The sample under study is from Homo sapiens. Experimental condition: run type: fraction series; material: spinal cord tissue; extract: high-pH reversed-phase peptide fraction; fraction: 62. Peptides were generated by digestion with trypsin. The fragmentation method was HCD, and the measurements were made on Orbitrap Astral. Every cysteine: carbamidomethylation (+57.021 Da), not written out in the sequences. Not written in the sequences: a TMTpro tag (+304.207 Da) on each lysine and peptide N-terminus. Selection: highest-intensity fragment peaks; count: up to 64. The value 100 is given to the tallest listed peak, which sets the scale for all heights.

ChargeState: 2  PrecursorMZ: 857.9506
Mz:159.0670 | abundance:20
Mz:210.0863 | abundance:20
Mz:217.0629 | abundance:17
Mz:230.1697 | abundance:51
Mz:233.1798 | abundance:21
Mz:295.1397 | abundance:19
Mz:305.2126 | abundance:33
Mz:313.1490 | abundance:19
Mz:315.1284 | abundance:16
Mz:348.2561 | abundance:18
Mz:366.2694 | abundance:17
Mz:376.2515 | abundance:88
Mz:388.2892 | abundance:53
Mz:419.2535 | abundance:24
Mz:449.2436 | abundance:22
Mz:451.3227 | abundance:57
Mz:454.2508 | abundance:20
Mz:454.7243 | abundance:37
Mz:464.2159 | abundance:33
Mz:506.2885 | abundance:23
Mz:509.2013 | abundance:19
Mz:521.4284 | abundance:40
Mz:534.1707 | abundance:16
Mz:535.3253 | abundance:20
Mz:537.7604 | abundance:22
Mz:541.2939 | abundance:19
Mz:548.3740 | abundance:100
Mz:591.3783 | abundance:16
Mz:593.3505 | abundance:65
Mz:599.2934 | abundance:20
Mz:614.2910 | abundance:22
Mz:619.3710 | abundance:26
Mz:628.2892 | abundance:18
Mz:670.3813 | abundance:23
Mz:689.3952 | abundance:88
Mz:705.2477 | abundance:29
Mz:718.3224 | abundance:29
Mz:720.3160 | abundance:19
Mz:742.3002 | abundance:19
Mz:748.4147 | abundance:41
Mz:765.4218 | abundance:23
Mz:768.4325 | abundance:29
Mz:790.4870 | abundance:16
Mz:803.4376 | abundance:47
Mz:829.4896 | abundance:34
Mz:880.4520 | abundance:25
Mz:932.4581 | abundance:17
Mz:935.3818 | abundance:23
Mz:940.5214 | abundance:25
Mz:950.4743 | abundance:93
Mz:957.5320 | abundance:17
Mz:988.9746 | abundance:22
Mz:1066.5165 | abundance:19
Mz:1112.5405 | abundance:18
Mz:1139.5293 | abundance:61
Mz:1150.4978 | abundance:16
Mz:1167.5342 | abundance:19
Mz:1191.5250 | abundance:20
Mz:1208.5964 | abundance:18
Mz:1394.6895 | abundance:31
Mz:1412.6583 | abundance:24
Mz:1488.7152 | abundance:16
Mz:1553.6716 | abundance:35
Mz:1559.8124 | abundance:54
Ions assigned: 548.3740: y2, 950.4743: b7, 1139.5293: a9, 451.3227: y1, 748.4147: b5, 305.2126: cleaved tag, 619.3710: b4, 880.4520: y5, 419.2535: b2, 765.4218: y4, 506.2885: b3, 1167.5342: b9, 932.4581: b7-H2O, 591.3783: a4
Suggested sequence: GGSLESDGCPK
Assignment confidence: 0.99
Backbone bonds with an ion: 8 of 10
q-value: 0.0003
Organism: Homo sapiens
Observed mass: 1713.887 Da
Residues the ladder does not order: G1-G2, G8-C9